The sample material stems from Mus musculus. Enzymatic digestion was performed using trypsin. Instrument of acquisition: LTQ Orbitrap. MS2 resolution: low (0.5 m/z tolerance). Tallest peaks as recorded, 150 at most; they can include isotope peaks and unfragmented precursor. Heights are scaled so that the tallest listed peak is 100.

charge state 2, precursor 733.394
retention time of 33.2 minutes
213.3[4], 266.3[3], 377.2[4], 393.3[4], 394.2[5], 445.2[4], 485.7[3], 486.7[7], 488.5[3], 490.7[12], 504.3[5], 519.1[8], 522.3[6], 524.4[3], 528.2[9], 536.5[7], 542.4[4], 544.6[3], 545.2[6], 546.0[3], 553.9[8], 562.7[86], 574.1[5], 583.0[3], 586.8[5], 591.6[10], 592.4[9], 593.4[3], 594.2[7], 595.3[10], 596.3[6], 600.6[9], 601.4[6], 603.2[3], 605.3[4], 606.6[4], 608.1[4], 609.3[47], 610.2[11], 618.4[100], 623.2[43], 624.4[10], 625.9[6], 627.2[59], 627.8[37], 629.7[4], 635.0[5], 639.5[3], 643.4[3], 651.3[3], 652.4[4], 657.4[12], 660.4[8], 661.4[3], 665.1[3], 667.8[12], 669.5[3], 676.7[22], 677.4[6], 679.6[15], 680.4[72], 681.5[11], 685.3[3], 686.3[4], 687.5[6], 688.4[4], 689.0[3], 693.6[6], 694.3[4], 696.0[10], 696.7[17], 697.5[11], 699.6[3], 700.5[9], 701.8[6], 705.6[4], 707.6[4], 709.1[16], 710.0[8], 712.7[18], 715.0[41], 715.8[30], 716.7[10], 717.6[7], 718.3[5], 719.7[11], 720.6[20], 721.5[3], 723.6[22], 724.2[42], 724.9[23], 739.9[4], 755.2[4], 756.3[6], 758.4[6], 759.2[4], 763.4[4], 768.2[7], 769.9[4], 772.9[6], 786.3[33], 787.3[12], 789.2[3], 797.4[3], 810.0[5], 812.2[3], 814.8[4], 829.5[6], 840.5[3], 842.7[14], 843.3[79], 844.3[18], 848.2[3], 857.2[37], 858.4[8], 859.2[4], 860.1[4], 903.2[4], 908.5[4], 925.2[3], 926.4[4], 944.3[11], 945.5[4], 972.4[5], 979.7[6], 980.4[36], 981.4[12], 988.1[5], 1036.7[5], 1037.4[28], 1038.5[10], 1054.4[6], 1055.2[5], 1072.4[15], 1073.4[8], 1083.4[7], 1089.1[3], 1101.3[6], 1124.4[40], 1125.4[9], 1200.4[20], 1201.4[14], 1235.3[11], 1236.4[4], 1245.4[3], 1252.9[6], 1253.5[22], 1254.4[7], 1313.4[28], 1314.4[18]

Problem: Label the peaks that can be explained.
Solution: y3 +QIK(+6.02) = 394.2, y4 +Q = 522.3, y5 +S = 609.3, y6 +A = 680.4, y7 +Y = 843.3, y8 +H = 980.4, y8^2+ = 490.7, y9 +G = 1037.4, y9^2+ = 519.1, y10 +S = 1124.4, y10^2+ = 562.7, y11 +E = 1253.5, y11^2+ = 627.2, y12^2+ +V = 676.7, b6 = 623.2, b7 +Y = 786.3, b8 +A = 857.2, b9 +S = 944.3, b10 +Q = 1072.4, b11 +Q = 1200.4, b11^2+ = 600.6, b12 +I = 1313.4, b12^2+ = 657.4, y3-NH3 = 377.2, y11-H2O^2+ = 618.4, b6-H2O = 605.3, b7-H2O = 768.2, b10-H2O = 1054.4, parent-H2O^2+ = 724.2, y5 13C = 610.2, b6 13C = 624.4, y6 13C = 681.5, b7 13C = 787.3, y7 13C = 844.3, y8 13C = 981.4, y9 13C = 1038.5, b10 13C = 1073.4, y10 13C = 1125.4, b11 13C = 1201.4, y11 13C = 1254.4, b12 13C = 1314.4

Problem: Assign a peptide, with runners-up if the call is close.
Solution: LVESGHYASQQIK(+6.02)
Conf.: 0.99
Alternative assignments: none